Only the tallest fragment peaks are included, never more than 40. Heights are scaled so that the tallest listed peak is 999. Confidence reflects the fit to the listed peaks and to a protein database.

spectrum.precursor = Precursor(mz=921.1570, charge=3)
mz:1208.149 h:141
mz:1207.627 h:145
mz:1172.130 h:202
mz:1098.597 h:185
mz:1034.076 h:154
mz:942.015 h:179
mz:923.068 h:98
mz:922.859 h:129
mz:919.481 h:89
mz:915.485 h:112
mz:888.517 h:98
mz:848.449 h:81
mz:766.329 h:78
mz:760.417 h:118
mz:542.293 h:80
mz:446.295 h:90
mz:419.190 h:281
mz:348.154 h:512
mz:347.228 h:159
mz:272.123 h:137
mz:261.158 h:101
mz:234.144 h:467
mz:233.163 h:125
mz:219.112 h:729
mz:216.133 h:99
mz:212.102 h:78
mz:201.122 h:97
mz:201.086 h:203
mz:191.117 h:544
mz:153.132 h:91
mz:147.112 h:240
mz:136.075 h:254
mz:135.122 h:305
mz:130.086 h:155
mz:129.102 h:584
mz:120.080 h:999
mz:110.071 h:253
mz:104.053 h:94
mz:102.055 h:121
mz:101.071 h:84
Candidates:
  FAEAFEAIPRALAENSGVKANEVISK, probability 99%
PTMs: none
Chemical formula: C123H197N33O39
Precursor error: +1.6 ppm
Cleavages seen: 13 of 25
Protein: T-complex protein 1 subunit theta (CCT8, P50990)
Measured neutral mass: 2760.449 Da
Order taken from the database: F1-A2, P9-V18, A20-E22
Marked peaks: {"imm. E": 102.055, "imm. F": 120.080, "y1-H2O": 129.102, "y1-NH3": 130.086, "y1": 147.112, "a2": 191.117, "internal AE": 201.086, "internal IS": 201.122, "y2-H2O": 216.133, "b2": 219.112, "y2": 234.144, "internal AEA": 272.123, "y3": 347.228, "b3": 348.154, "b4": 419.190, "y4": 446.295, "y7": 760.417, "b7": 766.329, "y24^3": 848.449, "y8": 888.517, "y18^2": 942.015, "y20^2": 1034.076, "y21^2": 1098.597, "y22^2": 1172.130}

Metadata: Sample from Homo sapiens. Proteomic profiling of the brain-metastatic breast cancer cell line 231-BR, looking for biomarkers and therapeutic targets of brain metastasis. The runs appear to be fractions or samples (S1-S4) with replicate injections. The peptides result from digestion with trypsin. Fragmentation method: HCD.